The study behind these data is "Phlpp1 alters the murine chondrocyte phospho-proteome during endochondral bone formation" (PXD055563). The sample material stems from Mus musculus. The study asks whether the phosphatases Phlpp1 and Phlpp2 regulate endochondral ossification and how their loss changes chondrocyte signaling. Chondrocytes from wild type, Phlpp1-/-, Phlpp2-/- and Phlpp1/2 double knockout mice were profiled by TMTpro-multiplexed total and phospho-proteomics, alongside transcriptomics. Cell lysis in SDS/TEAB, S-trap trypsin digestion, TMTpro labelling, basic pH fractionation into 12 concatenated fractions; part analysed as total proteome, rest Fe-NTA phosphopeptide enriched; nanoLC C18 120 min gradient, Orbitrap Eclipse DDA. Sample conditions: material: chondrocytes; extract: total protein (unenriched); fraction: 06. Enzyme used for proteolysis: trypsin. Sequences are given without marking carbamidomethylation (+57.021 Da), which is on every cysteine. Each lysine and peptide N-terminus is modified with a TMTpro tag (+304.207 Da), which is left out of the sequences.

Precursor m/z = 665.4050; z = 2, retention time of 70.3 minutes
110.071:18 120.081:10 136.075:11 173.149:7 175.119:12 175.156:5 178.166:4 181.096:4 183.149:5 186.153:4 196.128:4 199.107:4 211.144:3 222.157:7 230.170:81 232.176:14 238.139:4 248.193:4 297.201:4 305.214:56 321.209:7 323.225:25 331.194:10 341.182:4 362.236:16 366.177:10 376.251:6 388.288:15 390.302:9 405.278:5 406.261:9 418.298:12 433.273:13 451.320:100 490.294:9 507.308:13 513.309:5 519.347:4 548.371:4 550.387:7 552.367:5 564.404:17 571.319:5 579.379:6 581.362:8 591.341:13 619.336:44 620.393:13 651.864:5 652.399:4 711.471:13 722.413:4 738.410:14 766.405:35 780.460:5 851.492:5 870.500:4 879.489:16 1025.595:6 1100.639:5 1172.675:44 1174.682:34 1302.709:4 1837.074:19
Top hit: GAGEFIK
Reliability: 99%
Not ruled out: none
PTMs: only the fixed ones; Chemical formula: C49[13C]14H102N10[15N]4O16; Theoretical neutral mass: 1328.7949 Da; Mass error: +0.4 ppm; Share of listed intensity explained: 42%; Source protein: Chloride channel CLIC-like protein 1 (Clcc1, Q99LI2); Residues: 318-324; Taxon: Mus musculus; Order not fixed by the main ion series: none
Explained peaks:
110.071 18 none
120.081 10 imm(F)
136.075 11 none
173.149 7 none
175.119 12 none
175.156 5 none
178.166 4 none
181.096 4 none
183.149 5 none
186.153 4 none
196.128 4 none
199.107 4 none
211.144 3 none
222.157 7 none
230.170 81 none
232.176 14 none
238.139 4 none
248.193 4 none
297.201 4 none
305.214 56 whole tag
321.209 7 none
323.225 25 none
331.194 10 none
341.182 4 none
362.236 16 b1
366.177 10 none
376.251 6 none
388.288 15 none
390.302 9 none
405.278 5 a2
406.261 9 none
418.298 12 none
433.273 13 b2
451.320 100 y1
490.294 9 b3
507.308 13 none
513.309 5 none
519.347 4 none
548.371 4 none
550.387 7 none
552.367 5 none
564.404 17 y2
571.319 5 none
579.379 6 none
581.362 8 none
591.341 13 a4
619.336 44 b4
620.393 13 none
651.864 5 none
652.399 4 none
711.471 13 y3
722.413 4 none
738.410 14 a5
766.405 35 b5
780.460 5 none
851.492 5 a6
870.500 4 none
879.489 16 b6
1025.595 6 none
1100.639 5 none
1172.675 44 none
1174.682 34 none
1302.709 4 none
1837.074 19 none